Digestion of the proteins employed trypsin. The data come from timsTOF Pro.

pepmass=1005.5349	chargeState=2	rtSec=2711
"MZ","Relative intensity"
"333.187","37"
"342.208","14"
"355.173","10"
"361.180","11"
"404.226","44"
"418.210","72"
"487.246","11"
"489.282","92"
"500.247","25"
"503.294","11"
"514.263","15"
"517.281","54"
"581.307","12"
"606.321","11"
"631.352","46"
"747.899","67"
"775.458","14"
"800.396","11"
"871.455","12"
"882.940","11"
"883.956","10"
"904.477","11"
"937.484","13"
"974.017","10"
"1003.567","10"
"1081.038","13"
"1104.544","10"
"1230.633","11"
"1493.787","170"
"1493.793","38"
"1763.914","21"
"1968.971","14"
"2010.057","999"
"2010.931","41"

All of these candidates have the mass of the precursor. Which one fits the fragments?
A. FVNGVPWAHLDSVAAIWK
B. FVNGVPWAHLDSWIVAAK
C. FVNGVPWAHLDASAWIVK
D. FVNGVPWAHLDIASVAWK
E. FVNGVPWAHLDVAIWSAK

Final answer: D, FVNGVPWAHLDIASVAWK. The b and y ion matches total 8 for A, 7 for B, 8 for C, 10 for D and 7 for E.

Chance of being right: 99%
Marked peaks: 2010.057 -> precursor, 1493.787 -> y13, 489.282 -> a5, 418.210 -> b4, 517.281 -> b5, 404.226 -> y3, 333.187 -> y2, 500.247 -> b5-NH3, 1763.914 -> y16, 871.455 -> b8, 503.294 -> y4, 800.396 -> b7, 361.180 -> b3, 1104.544 -> b10-NH3, 355.173 -> internal PWA